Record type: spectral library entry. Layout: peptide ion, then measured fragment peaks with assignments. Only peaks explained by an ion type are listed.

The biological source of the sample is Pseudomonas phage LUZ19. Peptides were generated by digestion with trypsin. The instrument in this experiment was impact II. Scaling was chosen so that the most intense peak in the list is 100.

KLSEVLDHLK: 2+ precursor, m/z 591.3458
242.183[11] b2, 260.193[12] y2, 366.177[15] internal LDH, 397.254[33] y3, 461.750[29] b8 2+, 512.279[15] y4, 582.839[21] precursor-NH3 2+, 625.364[11] y5, 724.431[15] y6, 785.440[36] b7,
853.487[11] y7, 922.492[23] b8, 940.508[100] y8, 1035.571[12] b9, 1053.597[36] y9
How sure: almost certain

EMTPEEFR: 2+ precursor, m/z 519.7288
175.116[2] y1, 233.091[21] a2, 243.076[4] b2-H2O, 261.086[9] b2, 305.157[2] y2-NH3, 322.184[17] y2, 330.159[2] y5-H2O 2+, 330.654[1] y5-NH3 2+, 339.165[49] y5 2+, 344.124[9] b3-H2O,
356.142[5] internal PEE, 362.132[2] b3, 380.681[3] y6-H2O 2+, 389.689[5] y6 2+, 433.215[1] y3-H2O, 434.201[2] y3-NH3, 446.204[1] y7-H2O 2+, 451.226[17] y3, 503.209[1] internal PEEF, 562.260[4] y4-H2O,
580.270[27] y4, 659.310[1] y5-H2O, 660.300[5] y5-NH3, 677.322[100] y5, 760.355[3] y6-H2O, 778.371[30] y6, 909.417[2] y7
How sure: almost certain

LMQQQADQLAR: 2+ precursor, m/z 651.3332
217.133[38] a2, 245.128[13] b2, 246.152[16] y2, 315.128[3] internal QAD, 359.238[15] y3, 373.187[24] b3, 385.180[4] internal QQQ, 388.162[7] internal MQQ, 401.214[3] y7 2+, 456.236[5] y8-H2O 2+,
456.732[5] y8-NH3 2+, 465.244[4] y8 2+, 470.270[4] y4-NH3, 487.297[32] y4, 501.245[10] b4, 516.222[2] internal MQQQ, 520.265[78] y9-H2O 2+, 529.273[15] y9 2+, 585.299[3] y5-NH3, 586.278[11] y10-NH3 2+,
594.793[10] y10 2+, 602.324[45] y5, 612.284[3] b5-NH3, 629.306[5] b5, 642.821[5] precursor-NH3 2+, 656.334[3] y6-NH3, 673.362[87] y6, 801.421[96] y7, 911.470[3] y8-H2O, 912.457[23] y8-NH3,
929.480[100] y8, 1040.514[34] y9-NH3, 1057.539[71] y9, 1188.579[7] y10
How sure: almost certain

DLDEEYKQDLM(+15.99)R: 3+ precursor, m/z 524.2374
229.115[15] b2, 344.143[8] b3, 371.236[7] y3-CH4SO, 374.116[26] internal DEE, 403.712[10] y6 2+, 435.234[15] y3, 453.246[9] y7-CH4SO 2+, 485.242[15] y7 2+, 486.264[9] y4-CH4SO, 540.756[13] y8-H2O 2+,
549.763[33] y8 2+, 582.287[11] y9-CH4SO 2+, 605.280[16] y9-H2O 2+, 614.288[24] y9 2+, 614.321[23] y5-CH4SO, 639.800[67] y10-CH4SO 2+, 661.303[4] y5-NH3, 663.289[17] y10-NH3 2+, 671.800[100] y10 2+, 678.321[33] y5,
742.418[14] y6-CH4SO, 806.417[15] y6, 905.485[9] y7-CH4SO, 969.477[7] y7, 1034.525[5] y8-CH4SO
How sure: almost certain